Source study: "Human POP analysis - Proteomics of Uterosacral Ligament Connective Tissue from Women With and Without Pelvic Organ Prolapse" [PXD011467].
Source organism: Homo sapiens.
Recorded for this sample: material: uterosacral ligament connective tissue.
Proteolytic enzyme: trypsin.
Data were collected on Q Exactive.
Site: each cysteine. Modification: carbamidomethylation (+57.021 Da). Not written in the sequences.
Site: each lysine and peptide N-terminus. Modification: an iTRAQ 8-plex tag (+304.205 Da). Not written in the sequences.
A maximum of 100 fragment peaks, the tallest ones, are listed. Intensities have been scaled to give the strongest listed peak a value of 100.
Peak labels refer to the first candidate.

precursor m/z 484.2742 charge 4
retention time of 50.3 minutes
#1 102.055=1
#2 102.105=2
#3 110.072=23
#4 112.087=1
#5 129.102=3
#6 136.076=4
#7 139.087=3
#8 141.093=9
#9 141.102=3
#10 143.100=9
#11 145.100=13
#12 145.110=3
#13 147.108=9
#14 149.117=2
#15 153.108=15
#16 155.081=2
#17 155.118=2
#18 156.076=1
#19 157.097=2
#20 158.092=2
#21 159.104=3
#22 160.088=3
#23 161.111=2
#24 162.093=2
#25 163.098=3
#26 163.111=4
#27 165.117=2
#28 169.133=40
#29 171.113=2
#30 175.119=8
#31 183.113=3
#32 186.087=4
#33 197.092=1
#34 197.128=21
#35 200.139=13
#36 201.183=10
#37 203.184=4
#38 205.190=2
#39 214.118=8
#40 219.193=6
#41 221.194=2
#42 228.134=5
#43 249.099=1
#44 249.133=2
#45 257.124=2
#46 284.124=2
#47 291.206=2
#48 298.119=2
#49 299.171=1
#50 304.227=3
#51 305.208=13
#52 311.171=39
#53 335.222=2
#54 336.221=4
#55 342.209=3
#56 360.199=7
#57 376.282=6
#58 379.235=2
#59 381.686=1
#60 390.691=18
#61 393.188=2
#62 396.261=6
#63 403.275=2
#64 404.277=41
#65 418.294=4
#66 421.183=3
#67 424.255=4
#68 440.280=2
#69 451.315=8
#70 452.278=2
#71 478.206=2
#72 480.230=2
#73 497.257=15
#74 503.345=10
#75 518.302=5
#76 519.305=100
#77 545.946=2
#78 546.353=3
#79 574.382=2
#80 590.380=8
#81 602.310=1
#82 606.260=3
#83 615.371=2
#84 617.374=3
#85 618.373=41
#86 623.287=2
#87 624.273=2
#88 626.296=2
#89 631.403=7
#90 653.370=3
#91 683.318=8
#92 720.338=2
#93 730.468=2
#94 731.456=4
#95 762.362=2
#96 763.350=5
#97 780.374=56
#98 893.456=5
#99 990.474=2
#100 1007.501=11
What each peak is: 175.119 [y1], 360.199 [y3], 497.257 [y4], 249.133 [y4^2], 626.296 [y5], 683.318 [y6], 780.374 [y7], 390.691 [y7^2], 893.456 [y8], 1007.501 [y9], 602.310 [y11^2], 404.277 [b1], 519.305 [b2], 618.373 [b3], 731.456 [b4], 158.092 [y1-17], 480.230 [y4-17], 762.362 [y7-18], 763.350 [y7-17], 381.686 [y7-18^2], 990.474 [y9-17], 376.282 [a1], 590.380 [a3], 155.081 [internal PG], 169.133 [internal PV-28], 186.087 [internal GQ], 197.128 [internal PV], 200.139 [internal NL-28], 214.118 [internal VN], 228.134 [internal NL], 284.124 [internal PGE], 311.171 [internal PVN], 421.183 [internal PGEH], 424.255 [internal IPVN], 478.206 [internal PGEHG], 606.260 [internal PGEHGQ], 102.055 [imm E], 110.072 [imm H], 112.087 [imm R-17]
Assignment: VDVIPVNLPGEHGQR (confident, 99%)
Mods: only the fixed ones
Molecular formula: C78[13C]7H140N25[15N]O25
Precursor mass error: -0.6 ppm
Matched intensity: 69%
Bonds covered: 12 of 14
Source protein: Fibronectin (FN1, P02751)
Organism: Homo sapiens